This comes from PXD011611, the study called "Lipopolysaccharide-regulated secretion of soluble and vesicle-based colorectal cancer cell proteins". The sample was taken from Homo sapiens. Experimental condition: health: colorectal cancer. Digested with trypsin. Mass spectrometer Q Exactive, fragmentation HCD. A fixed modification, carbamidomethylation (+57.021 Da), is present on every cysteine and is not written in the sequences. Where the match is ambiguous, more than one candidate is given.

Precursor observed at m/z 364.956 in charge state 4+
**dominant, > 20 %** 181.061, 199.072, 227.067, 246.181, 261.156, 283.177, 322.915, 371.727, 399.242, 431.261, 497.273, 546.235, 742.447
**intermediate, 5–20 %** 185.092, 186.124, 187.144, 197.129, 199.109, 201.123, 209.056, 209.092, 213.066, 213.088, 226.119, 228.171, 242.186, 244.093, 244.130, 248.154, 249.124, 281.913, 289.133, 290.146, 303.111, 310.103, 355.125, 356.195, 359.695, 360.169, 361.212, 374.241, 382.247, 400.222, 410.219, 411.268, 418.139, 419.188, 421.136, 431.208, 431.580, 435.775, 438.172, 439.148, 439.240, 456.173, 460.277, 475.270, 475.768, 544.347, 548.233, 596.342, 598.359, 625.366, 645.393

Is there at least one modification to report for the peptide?
No.

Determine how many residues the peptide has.
13 residues.

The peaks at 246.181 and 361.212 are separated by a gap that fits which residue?
Observed 115.031, residue mass 115.027, matched to aspartate (D).

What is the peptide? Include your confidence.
{"EDQTLKPGKVDVK": "high"}

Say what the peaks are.
b2-H2O: 227.07
y2-H2O: 228.17
y2: 246.18
y7^3: 248.15
internal-KPG: 283.18
b3-H2O: 355.13
y3: 361.21
y7^2: 371.73
internal-PGKV: 382.25
internal-GKVD: 400.22
y8^2: 435.78
b4-H2O: 456.17
y4: 460.28
internal-PGKVD: 497.27
internal-PGKVDV: 596.34
y11-NH3^2: 598.36
y6: 645.39
y7: 742.45

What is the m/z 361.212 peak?
mz=361.212; ion=y3; description=the last 3 residues (DVK), charge 1+

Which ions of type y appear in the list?
y2, y3, y4, y6, y7 and y8.

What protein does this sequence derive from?
Melanoma-derived growth regulatory protein (MIA, Q16674), residues 110 to 122.

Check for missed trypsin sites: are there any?
1, on the C-terminal side of K9.